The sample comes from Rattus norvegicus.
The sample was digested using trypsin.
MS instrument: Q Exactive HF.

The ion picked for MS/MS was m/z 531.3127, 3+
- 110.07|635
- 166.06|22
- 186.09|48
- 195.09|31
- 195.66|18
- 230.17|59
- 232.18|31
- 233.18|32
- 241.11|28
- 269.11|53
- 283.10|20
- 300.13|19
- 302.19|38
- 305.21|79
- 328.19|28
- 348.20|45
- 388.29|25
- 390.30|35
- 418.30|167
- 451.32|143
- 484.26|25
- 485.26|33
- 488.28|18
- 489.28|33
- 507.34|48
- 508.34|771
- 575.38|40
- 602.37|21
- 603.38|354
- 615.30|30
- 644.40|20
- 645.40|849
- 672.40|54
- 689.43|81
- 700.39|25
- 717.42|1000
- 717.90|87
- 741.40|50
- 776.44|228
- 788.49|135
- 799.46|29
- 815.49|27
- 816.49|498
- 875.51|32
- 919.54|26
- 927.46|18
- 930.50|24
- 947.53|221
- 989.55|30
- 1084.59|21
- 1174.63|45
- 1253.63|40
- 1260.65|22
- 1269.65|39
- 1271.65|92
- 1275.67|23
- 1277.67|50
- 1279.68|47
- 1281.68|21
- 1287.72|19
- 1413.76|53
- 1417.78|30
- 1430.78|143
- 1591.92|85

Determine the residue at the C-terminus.
Residue: lysine (K).

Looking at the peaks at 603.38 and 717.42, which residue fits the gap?
Subtraction gives 114.04, which matches the residue mass of asparagine (N) (114.04).

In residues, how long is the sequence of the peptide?
It contains 9 residues.

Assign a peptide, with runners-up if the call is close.
(tmtpro)-LNANVMHGK(tmtpro)
ID confidence: 0.99

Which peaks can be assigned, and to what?
ion	m/z
imm. H	110.07
int. NA	186.09
int. HG	195.09
int. MH-CO	241.11
int. MH	269.11
int. NAN	300.13
whole tag	305.21
a1	390.30
b1	418.30
y1	451.32
y2	508.34
a3	575.38
b3	603.38
y3	645.40
a4	689.43
b4-NH3	700.39
b4	717.42
y4	776.44
a5	788.49
b5-NH3	799.46
b5	816.49
y5	875.51
a6	919.54
b6-NH3	930.50
b6	947.53
y6	989.55
b7	1084.59
y8	1174.63
prec	1591.92

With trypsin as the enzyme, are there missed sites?
Missed sites: 0.

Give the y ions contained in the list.
y1, y2, y3, y4, y5, y6 and y8.